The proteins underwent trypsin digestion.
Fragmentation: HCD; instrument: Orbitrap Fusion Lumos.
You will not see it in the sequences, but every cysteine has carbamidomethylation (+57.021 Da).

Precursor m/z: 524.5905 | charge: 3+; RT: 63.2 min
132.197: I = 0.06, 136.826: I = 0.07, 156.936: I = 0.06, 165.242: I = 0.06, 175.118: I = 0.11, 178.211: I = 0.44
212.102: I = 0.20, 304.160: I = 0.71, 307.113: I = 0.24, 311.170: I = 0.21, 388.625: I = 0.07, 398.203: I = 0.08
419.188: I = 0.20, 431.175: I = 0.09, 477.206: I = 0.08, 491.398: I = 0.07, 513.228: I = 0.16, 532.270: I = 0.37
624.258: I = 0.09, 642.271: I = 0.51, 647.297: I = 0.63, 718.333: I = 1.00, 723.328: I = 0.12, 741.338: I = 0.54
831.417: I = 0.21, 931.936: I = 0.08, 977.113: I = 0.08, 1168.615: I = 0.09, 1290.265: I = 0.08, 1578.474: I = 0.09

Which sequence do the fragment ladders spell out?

Precursor neutral mass is 1570.750 Da (m/z 524.5905, charge state 3+).

The y ions, taken from the C-terminus, build up from water plus a proton (19.018):
y1 175.118: +156.100 = R
y2 304.160: +129.042 = E
y3 419.188: +115.028 = D
y4 532.270: +113.082 = L/I
y5 647.297: +115.027 = D
y6 718.333: +71.036 = A
y7 831.417: +113.084 = L/I
The whole peptide (MH+) lies 740.34 above the last y ion, matching an unread stretch

b series, read from the N-terminus, starting from a proton (1.007):
b2 212.102: +211.095 = a gap (could be N + P, in either order)
b3 311.170: +99.068 = V
b4 398.203: +87.033 = S
b5 513.228: +115.025 = D
b6 642.271: +129.043 = E
b7 741.338: +99.067 = V

Together the steps give <gap 211.095>VSDEVLADLDER, with each open stretch written as its mass. I and L are not distinguished.

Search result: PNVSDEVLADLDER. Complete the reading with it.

Gap 211.095 -> PN (211.096)
The whole peptide comes to 1570.747 Da, against 1570.750 measured.

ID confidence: confident, 99%
Peak annotations: 175.118 y1, 304.160 y2, 419.188 y3, 532.270 y4, 647.297 y5, 718.333 y6, 831.417 y7, 212.102 b2, 311.170 b3, 398.203 b4, 513.228 b5, 642.271 b6, 741.338 b7, 624.258 b6-H2O, 723.328 b7-H2O, 431.175 int. VSDE